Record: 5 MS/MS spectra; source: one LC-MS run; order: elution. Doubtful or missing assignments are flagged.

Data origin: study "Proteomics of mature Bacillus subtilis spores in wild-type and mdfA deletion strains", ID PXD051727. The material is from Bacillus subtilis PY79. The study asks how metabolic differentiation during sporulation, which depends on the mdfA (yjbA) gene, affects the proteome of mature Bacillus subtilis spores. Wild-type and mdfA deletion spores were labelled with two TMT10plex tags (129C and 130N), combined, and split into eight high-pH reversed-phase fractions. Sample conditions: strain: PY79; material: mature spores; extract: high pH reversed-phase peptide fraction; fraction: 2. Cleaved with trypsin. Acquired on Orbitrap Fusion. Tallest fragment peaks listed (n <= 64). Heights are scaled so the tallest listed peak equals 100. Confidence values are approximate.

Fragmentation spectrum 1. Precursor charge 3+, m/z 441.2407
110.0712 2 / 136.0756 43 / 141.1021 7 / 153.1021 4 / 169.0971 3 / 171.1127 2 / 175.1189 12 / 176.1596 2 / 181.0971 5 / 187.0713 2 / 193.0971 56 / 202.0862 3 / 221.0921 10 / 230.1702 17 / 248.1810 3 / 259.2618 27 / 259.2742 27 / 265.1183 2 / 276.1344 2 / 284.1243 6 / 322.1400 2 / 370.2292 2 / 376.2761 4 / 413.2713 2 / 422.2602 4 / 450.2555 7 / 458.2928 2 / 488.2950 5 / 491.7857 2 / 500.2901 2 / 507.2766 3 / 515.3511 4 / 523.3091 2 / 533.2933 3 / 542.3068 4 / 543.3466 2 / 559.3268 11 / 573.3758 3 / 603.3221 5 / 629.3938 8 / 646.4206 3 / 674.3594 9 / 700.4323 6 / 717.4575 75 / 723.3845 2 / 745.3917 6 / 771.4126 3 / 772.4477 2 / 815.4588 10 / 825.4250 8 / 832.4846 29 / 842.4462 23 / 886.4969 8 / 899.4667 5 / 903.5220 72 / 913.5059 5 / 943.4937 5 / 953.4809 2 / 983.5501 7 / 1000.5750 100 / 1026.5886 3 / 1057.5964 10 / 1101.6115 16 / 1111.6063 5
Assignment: GYTPADANK[TMT6plex]R, 0.99
Chemical formula: C54[13C]4H93N16[15N]O18
Mass error: +1.0 ppm
Species: Bacillus subtilis
Residues the ladder does not order: G1-Y2, N8-K9
Peak labels:
110.0712 2 "unknown" / 136.0756 43 "imm(Y)" / 141.1021 7 "internal-PA-28" / 153.1021 4 "unknown" / 169.0971 3 "internal-PA" / 171.1127 2 "unknown" / 175.1189 12 "y1" / 176.1596 2 "unknown" / 181.0971 5 "unknown" / 187.0713 2 "internal-AD" / 193.0971 56 "a2" / 202.0862 3 "unknown" / 221.0921 10 "b2" / 230.1702 17 "intact tag" / 248.1810 3 "unknown" / 259.2618 27 "unknown" / 259.2742 27 "unknown" / 265.1183 2 "internal-YT" / 276.1344 2 "unknown" / 284.1243 6 "internal-PAD" / 322.1400 2 "b3" / 370.2292 2 "unknown" / 376.2761 4 "unknown" / 413.2713 2 "unknown" / 422.2602 4 "unknown" / 450.2555 7 "unknown" / 458.2928 2 "unknown" / 488.2950 5 "unknown" / 491.7857 2 "y7-18(2+)" / 500.2901 2 "unknown" / 507.2766 3 "unknown" / 515.3511 4 "y2-17" / 523.3091 2 "unknown" / 533.2933 3 "unknown" / 542.3068 4 "y8-18(2+)" / 543.3466 2 "internal-ANK[TMT6plex]" / 559.3268 11 "unknown" / 573.3758 3 "unknown" / 603.3221 5 "unknown" / 629.3938 8 "y3-17" / 646.4206 3 "y3" / 674.3594 9 "unknown" / 700.4323 6 "y4-17" / 717.4575 75 "y4" / 723.3845 2 "unknown" / 745.3917 6 "unknown" / 771.4126 3 "unknown" / 772.4477 2 "unknown" / 815.4588 10 "y5-17" / 825.4250 8 "unknown" / 832.4846 29 "y5" / 842.4462 23 "unknown" / 886.4969 8 "y6-17" / 899.4667 5 "unknown" / 903.5220 72 "y6" / 913.5059 5 "unknown" / 943.4937 5 "unknown" / 953.4809 2 "unknown" / 983.5501 7 "y7-17" / 1000.5750 100 "y7" / 1026.5886 3 "unknown" / 1057.5964 10 "unknown" / 1101.6115 16 "unknown" / 1111.6063 5 "unknown"

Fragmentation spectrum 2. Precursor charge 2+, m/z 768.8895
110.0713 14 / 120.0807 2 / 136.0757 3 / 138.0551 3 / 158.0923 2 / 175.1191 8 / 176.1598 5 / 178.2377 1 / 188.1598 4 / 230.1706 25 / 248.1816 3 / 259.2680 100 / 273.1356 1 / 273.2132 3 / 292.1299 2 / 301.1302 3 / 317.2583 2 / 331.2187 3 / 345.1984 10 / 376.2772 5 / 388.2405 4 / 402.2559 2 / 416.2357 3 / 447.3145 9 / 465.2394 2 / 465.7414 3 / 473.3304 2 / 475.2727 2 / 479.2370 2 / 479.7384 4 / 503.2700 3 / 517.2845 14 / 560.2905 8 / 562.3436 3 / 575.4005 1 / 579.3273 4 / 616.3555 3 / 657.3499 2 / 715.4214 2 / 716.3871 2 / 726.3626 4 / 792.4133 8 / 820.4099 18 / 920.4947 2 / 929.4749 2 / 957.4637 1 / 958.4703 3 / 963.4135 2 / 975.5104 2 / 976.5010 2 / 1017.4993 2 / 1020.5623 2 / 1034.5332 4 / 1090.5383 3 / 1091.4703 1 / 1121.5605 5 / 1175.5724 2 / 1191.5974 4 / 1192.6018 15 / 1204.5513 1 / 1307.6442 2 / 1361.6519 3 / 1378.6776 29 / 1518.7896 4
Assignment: [TMT6plex]-DASGPYHYQLR at M+1, 0.90
Chemical formula: C66[13C]4H103N18[15N]O20
Species: Bacillus subtilis
Residues the ladder does not order: Y8-L10
Peak labels:
110.0713 14 "imm(H)" / 120.0807 2 "unknown" / 136.0757 3 "imm(Y)" / 138.0551 3 "unknown" / 158.0923 2 "y1-17" / 175.1191 8 "y1" / 176.1598 5 "unknown" / 178.2377 1 "unknown" / 188.1598 4 "unknown" / 230.1706 25 "intact tag" / 248.1816 3 "unknown" / 259.2680 100 "unknown" / 273.1356 1 "unknown" / 273.2132 3 "unknown" / 292.1299 2 "unknown" / 301.1302 3 "unknown" / 317.2583 2 "unknown" / 331.2187 3 "unknown" / 345.1984 10 "b1" / 376.2772 5 "unknown" / 388.2405 4 "a2" / 402.2559 2 "unknown" / 416.2357 3 "b2" / 447.3145 9 "unknown" / 465.2394 2 "unknown" / 465.7414 3 "unknown" / 473.3304 2 "unknown" / 475.2727 2 "a3" / 479.2370 2 "b7(2+)" / 479.7384 4 "b7(2+) 13C" / 503.2700 3 "b3" / 517.2845 14 "unknown" / 560.2905 8 "b4" / 562.3436 3 "unknown" / 575.4005 1 "unknown" / 579.3273 4 "y4" / 616.3555 3 "unknown" / 657.3499 2 "b5" / 715.4214 2 "unknown" / 716.3871 2 "y5" / 726.3626 4 "unknown" / 792.4133 8 "a6" / 820.4099 18 "b6" / 920.4947 2 "unknown" / 929.4749 2 "a7" / 957.4637 1 "b7" / 958.4703 3 "b7 13C" / 963.4135 2 "unknown" / 975.5104 2 "unknown" / 976.5010 2 "y7" / 1017.4993 2 "unknown" / 1020.5623 2 "unknown" / 1034.5332 4 "unknown" / 1090.5383 3 "unknown" / 1091.4703 1 "unknown" / 1121.5605 5 "unknown" / 1175.5724 2 "unknown" / 1191.5974 4 "y10" / 1192.6018 15 "y10 13C" / 1204.5513 1 "unknown" / 1307.6442 2 "unknown" / 1361.6519 3 "unknown" / 1378.6776 29 "unknown" / 1518.7896 4 "unknown"

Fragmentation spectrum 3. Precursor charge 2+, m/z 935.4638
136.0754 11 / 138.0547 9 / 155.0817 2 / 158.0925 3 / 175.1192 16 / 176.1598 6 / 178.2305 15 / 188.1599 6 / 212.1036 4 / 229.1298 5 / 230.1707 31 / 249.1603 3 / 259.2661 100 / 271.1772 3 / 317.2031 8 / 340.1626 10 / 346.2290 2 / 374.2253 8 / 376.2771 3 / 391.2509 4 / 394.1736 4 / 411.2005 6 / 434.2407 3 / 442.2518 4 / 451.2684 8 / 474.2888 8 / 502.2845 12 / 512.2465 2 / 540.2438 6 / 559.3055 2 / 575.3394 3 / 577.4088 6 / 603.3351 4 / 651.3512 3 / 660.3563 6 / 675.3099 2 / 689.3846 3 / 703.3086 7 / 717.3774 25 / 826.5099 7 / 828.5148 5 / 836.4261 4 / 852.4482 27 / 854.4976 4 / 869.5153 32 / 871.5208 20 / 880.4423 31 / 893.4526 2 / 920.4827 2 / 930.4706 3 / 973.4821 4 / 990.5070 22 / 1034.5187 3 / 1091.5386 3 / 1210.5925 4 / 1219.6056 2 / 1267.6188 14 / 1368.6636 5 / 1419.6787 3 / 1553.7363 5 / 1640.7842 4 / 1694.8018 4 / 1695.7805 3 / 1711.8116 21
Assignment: [TMT6plex]-SGQTGGYPGGQAEYLR, 0.99
Chemical formula: C78[13C]4H125N22[15N]O27
Mass error: -4.8 ppm
Species: Bacillus subtilis
Residues the ladder does not order: A12-E13, Y14-L15
Peak labels:
136.0754 11 "imm(Y)" / 138.0547 9 "unknown" / 155.0817 2 "unknown" / 158.0925 3 "y1-17" / 175.1192 16 "y1" / 176.1598 6 "unknown" / 178.2305 15 "unknown" / 188.1599 6 "unknown" / 212.1036 4 "internal-PGG" / 229.1298 5 "unknown" / 230.1707 31 "intact tag" / 249.1603 3 "unknown" / 259.2661 100 "unknown" / 271.1772 3 "y2-17" / 317.2031 8 "b1" / 340.1626 10 "internal-PGGQ" / 346.2290 2 "a2" / 374.2253 8 "b2" / 376.2771 3 "unknown" / 391.2509 4 "unknown" / 394.1736 4 "unknown" / 411.2005 6 "internal-PGGQA" / 434.2407 3 "y3-17" / 442.2518 4 "unknown" / 451.2684 8 "y3" / 474.2888 8 "a3" / 502.2845 12 "b3" / 512.2465 2 "unknown" / 540.2438 6 "internal-PGGQAE" / 559.3055 2 "unknown" / 575.3394 3 "a4" / 577.4088 6 "unknown" / 603.3351 4 "b4" / 651.3512 3 "y5" / 660.3563 6 "b5" / 675.3099 2 "unknown" / 689.3846 3 "a6" / 703.3086 7 "unknown" / 717.3774 25 "b6" / 826.5099 7 "unknown" / 828.5148 5 "unknown" / 836.4261 4 "y7" / 852.4482 27 "a7" / 854.4976 4 "unknown" / 869.5153 32 "unknown" / 871.5208 20 "unknown" / 880.4423 31 "b7" / 893.4526 2 "y8" / 920.4827 2 "unknown" / 930.4706 3 "unknown" / 973.4821 4 "y9-17" / 990.5070 22 "y9" / 1034.5187 3 "b9" / 1091.5386 3 "b10" / 1210.5925 4 "y11" / 1219.6056 2 "b11" / 1267.6188 14 "y12" / 1368.6636 5 "y13" / 1419.6787 3 "b13" / 1553.7363 5 "y15" / 1640.7842 4 "unknown" / 1694.8018 4 "unknown" / 1695.7805 3 "unknown" / 1711.8116 21 "unknown"

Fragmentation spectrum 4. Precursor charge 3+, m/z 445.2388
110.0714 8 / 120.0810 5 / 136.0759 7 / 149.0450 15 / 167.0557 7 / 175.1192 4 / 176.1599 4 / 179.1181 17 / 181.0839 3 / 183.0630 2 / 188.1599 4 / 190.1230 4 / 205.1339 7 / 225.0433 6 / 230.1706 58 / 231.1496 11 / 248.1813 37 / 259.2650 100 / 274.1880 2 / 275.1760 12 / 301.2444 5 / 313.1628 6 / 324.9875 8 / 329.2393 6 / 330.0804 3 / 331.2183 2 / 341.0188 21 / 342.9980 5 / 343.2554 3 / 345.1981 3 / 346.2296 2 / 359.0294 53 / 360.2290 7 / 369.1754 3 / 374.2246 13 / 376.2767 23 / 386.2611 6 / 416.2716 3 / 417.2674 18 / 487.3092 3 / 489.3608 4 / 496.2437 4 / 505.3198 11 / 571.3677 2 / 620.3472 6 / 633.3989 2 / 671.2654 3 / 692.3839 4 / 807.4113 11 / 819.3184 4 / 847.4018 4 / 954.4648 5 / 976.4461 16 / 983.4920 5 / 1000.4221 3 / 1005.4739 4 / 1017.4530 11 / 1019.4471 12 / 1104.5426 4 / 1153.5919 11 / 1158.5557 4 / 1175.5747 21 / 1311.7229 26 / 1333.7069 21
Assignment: [TMT6plex]-VSFEDEK[TMT6plex] with a sodium ion in place of a proton (+21.982 Da); the site is not settled, 0.40; or anything else, 0.60
Peak labels:
110.0714 8 "unknown" / 120.0810 5 "imm(F)" / 136.0759 7 "unknown" / 149.0450 15 "unknown" / 167.0557 7 "unknown" / 175.1192 4 "unknown" / 176.1599 4 "unknown" / 179.1181 17 "unknown" / 181.0839 3 "unknown" / 183.0630 2 "unknown" / 188.1599 4 "unknown" / 190.1230 4 "unknown" / 205.1339 7 "unknown" / 225.0433 6 "unknown" / 230.1706 58 "intact tag" / 231.1496 11 "unknown" / 248.1813 37 "unknown" / 259.2650 100 "unknown" / 274.1880 2 "unknown" / 275.1760 12 "unknown" / 301.2444 5 "a1" / 313.1628 6 "unknown" / 324.9875 8 "unknown" / 329.2393 6 "b1" / 330.0804 3 "unknown" / 331.2183 2 "unknown" / 341.0188 21 "unknown" / 342.9980 5 "unknown" / 343.2554 3 "unknown" / 345.1981 3 "unknown" / 346.2296 2 "unknown" / 359.0294 53 "unknown" / 360.2290 7 "unknown" / 369.1754 3 "unknown" / 374.2246 13 "unknown" / 376.2767 23 "y1" / 386.2611 6 "unknown" / 416.2716 3 "b2" / 417.2674 18 "unknown" / 487.3092 3 "unknown" / 489.3608 4 "unknown" / 496.2437 4 "unknown" / 505.3198 11 "unknown" / 571.3677 2 "unknown" / 620.3472 6 "unknown" / 633.3989 2 "unknown" / 671.2654 3 "unknown" / 692.3839 4 "b4" / 807.4113 11 "b5" / 819.3184 4 "unknown" / 847.4018 4 "unknown" / 954.4648 5 "unknown" / 976.4461 16 "unknown" / 983.4920 5 "unknown" / 1000.4221 3 "unknown" / 1005.4739 4 "y6" / 1017.4530 11 "unknown" / 1019.4471 12 "unknown" / 1104.5426 4 "unknown" / 1153.5919 11 "unknown" / 1158.5557 4 "unknown" / 1175.5747 21 "unknown" / 1311.7229 26 "unknown" / 1333.7069 21 "precursor"

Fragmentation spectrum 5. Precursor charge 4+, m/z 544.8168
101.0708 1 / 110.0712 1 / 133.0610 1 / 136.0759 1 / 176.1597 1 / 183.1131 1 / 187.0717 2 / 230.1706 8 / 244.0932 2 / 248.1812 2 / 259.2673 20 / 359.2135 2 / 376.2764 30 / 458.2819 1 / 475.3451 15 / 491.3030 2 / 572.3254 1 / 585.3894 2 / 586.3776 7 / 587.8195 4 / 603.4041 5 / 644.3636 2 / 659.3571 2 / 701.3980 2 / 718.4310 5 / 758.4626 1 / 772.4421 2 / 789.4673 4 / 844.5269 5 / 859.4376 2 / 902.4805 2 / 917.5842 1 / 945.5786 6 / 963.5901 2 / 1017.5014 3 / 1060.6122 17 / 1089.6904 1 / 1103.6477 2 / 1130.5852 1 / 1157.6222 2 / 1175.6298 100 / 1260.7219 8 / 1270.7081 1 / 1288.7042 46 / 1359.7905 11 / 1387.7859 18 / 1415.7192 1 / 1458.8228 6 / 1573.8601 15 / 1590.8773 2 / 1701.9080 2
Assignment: [TMT6plex]-EAGK[TMT6plex]TN[Deamidated]DLVADQVK[TMT6plex], 0.98
Chemical formula: C86[13C]12H165N20[15N]3O31
Mass error: +1.2 ppm
Species: Bacillus subtilis
Residues the ladder does not order: A2-K4, L8-V9
Peak labels:
101.0708 1 "imm(Q)" / 110.0712 1 "unknown" / 133.0610 1 "unknown" / 136.0759 1 "unknown" / 176.1597 1 "unknown" / 183.1131 1 "unknown" / 187.0717 2 "internal-AD" / 230.1706 8 "intact tag" / 244.0932 2 "internal-DQ" / 248.1812 2 "unknown" / 259.2673 20 "unknown" / 359.2135 2 "b1" / 376.2764 30 "y1" / 458.2819 1 "unknown" / 475.3451 15 "y2" / 491.3030 2 "unknown" / 572.3254 1 "unknown" / 585.3894 2 "y3-18" / 586.3776 7 "y3-17" / 587.8195 4 "unknown" / 603.4041 5 "y3" / 644.3636 2 "unknown" / 659.3571 2 "unknown" / 701.3980 2 "y4-17" / 718.4310 5 "y4" / 758.4626 1 "unknown" / 772.4421 2 "y5-17" / 789.4673 4 "y5" / 844.5269 5 "b4" / 859.4376 2 "unknown" / 902.4805 2 "unknown" / 917.5842 1 "a5" / 945.5786 6 "b5" / 963.5901 2 "unknown" / 1017.5014 3 "unknown" / 1060.6122 17 "b6" / 1089.6904 1 "unknown" / 1103.6477 2 "unknown" / 1130.5852 1 "unknown" / 1157.6222 2 "b7-18" / 1175.6298 100 "b7" / 1260.7219 8 "unknown" / 1270.7081 1 "b8-18" / 1288.7042 46 "unknown" / 1359.7905 11 "a9" / 1387.7859 18 "b9" / 1415.7192 1 "unknown" / 1458.8228 6 "b10" / 1573.8601 15 "b11" / 1590.8773 2 "unknown" / 1701.9080 2 "b12"